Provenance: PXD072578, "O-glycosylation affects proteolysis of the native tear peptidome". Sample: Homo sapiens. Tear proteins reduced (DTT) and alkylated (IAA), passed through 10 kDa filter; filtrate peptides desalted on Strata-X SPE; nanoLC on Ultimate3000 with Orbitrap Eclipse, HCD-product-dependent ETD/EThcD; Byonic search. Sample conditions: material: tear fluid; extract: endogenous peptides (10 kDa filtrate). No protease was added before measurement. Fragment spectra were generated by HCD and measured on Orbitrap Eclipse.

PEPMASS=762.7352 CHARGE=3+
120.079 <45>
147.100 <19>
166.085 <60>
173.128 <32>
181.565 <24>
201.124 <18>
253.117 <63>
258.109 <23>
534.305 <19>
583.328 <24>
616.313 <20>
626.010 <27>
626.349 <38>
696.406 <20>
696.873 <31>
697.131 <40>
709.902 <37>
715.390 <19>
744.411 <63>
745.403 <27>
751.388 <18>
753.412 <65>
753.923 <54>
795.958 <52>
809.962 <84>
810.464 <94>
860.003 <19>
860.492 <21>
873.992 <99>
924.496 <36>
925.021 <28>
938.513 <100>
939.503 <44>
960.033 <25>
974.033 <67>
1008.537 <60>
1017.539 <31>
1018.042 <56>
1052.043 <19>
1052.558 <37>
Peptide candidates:
1. HRQLSLPRFPSVSLQEASSF, 90%
Mods: none | Monoisotopic mass: 2285.1917 Da | Precursor error: -3.4 ppm | Intensity explained: 66% | Backbone bonds with an ion: 8 of 19 | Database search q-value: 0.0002 | Source protein: Proline-rich protein 4 (PRR4, Q16378) | Position in protein: 99-118
Peak assignments:
120.079 <45> "imm(F)"
147.100 <19> "unknown"
166.085 <60> "y(1)"
173.128 <32> "int(LS-CO)"
181.565 <24> "unknown"
201.124 <18> "int(LS)"
253.117 <63> "y(2)"
258.109 <23> "int(QE)"
534.305 <19> "unknown"
583.328 <24> "unknown"
616.313 <20> "unknown"
626.010 <27> "unknown"
626.349 <38> "unknown"
696.406 <20> "unknown"
696.873 <31> "unknown"
697.131 <40> "unknown"
709.902 <37> "b(12)++"
715.390 <19> "unknown"
744.411 <63> "b(13)-H2O++"
745.403 <27> "unknown"
751.388 <18> "unknown"
753.412 <65> "b(13)++"
753.923 <54> "unknown"
795.958 <52> "unknown"
809.962 <84> "b(14)++"
810.464 <94> "b(14)++ isotope"
860.003 <19> "unknown"
860.492 <21> "unknown"
873.992 <99> "b(15)++"
924.496 <36> "y(17)-NH3++"
925.021 <28> "unknown"
938.513 <100> "b(16)++"
939.503 <44> "unknown"
960.033 <25> "unknown"
974.033 <67> "b(17)++"
1008.537 <60> "b(18)-H2O++"
1017.539 <31> "b(18)++"
1018.042 <56> "b(18)++ isotope"
1052.043 <19> "b(19)-H2O++"
1052.558 <37> "b(19)-NH3++"